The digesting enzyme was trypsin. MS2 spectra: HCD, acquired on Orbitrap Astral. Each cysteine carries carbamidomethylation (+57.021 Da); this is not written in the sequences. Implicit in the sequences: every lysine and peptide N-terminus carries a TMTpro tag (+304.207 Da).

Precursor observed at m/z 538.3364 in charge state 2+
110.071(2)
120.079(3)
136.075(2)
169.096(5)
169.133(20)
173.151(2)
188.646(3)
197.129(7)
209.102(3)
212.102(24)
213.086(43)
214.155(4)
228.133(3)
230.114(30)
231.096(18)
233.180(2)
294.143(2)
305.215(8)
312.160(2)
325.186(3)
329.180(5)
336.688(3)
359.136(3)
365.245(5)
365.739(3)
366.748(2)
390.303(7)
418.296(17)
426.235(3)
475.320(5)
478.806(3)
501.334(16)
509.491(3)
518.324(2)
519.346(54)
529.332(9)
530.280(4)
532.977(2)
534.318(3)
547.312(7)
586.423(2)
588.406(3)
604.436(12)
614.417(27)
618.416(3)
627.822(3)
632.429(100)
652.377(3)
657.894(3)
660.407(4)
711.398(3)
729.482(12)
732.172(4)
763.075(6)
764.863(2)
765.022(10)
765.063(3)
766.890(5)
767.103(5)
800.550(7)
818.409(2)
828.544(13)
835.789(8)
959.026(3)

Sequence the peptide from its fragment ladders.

The neutral mass is 1074.658 Da for the 2+ precursor at m/z 538.3364.

b fragments, read from the N-terminus, starting with one proton (1.007):
b1 418.296: +417.289 = L/I with the terminal +304.21
b2 519.346: +101.050 = T
b3 632.429: +113.083 = L/I
b4 729.482: +97.053 = P
b5 828.544: +99.062 = V
How far from the last b ion to MH+ minus water? 229.11 = a gap, perhaps Q + T

So far the sequence reads LTLPV{229.11}, with masses in place of the unread parts. Any L could be I.

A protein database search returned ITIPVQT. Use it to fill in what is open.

QT weighs 229.106, for the gap of 229.11.
Peptide mass: 1074.661 Da (calculated).

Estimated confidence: highly likely, 90%
Fragment ions: 632.429 -> b3, 519.346 -> b2, 230.114 -> y2-H2O, 614.417 -> b3-H2O, 169.133 -> internal PV-CO, 231.096 -> y2-NH3, 418.296 -> b1, 501.334 -> b2-H2O, 828.544 -> b5, 729.482 -> b4, 604.436 -> a3, 529.332 -> parent-H2O(2+), 305.215 -> whole tag, 800.550 -> a5, 390.303 -> a1, 197.129 -> internal PV, 329.180 -> y3-H2O, 325.186 -> internal PVQ, 426.235 -> y4-H2O, 228.133 -> internal VQ